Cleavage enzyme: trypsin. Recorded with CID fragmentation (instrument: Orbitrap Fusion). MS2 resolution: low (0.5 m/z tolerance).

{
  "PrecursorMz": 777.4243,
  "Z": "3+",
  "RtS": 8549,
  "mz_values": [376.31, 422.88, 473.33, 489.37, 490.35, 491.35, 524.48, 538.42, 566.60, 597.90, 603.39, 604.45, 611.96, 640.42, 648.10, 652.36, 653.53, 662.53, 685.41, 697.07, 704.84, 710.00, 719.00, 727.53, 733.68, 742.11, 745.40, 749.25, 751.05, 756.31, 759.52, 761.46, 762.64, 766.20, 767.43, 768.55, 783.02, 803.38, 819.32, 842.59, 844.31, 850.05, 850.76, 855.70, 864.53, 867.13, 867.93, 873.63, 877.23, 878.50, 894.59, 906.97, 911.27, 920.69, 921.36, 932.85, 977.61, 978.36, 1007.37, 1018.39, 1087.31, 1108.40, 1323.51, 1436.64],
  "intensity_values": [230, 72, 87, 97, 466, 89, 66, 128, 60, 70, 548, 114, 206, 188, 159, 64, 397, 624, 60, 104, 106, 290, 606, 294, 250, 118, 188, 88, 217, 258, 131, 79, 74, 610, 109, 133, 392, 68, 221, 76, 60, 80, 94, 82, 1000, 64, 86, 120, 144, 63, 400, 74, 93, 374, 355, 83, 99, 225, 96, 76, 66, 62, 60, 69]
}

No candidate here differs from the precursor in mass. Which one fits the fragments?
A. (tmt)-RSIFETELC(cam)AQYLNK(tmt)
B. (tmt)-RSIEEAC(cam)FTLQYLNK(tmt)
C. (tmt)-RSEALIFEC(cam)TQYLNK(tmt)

B: (tmt)-RSIEEAC(cam)FTLQYLNK(tmt). Matched b and y ions: 13 for A, 20 for B and 12 for C.

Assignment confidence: high, 99%
Peak labels:
376.31	y1
490.35	y2
603.39	y3
894.59	y5
473.33	b2
422.88	b5(2+)
538.42	b7(2+)
611.96	b8(2+)
662.53	b9(2+)
1436.64	b10
719.00	b10(2+)
783.02	b11(2+)
864.53	b12(2+)
921.36	b13(2+)
978.36	b14(2+)
653.53	b9-18(2+)
710.00	b10-18(2+)
855.70	b12-18(2+)
491.35	y2 13C
604.45	y3 13C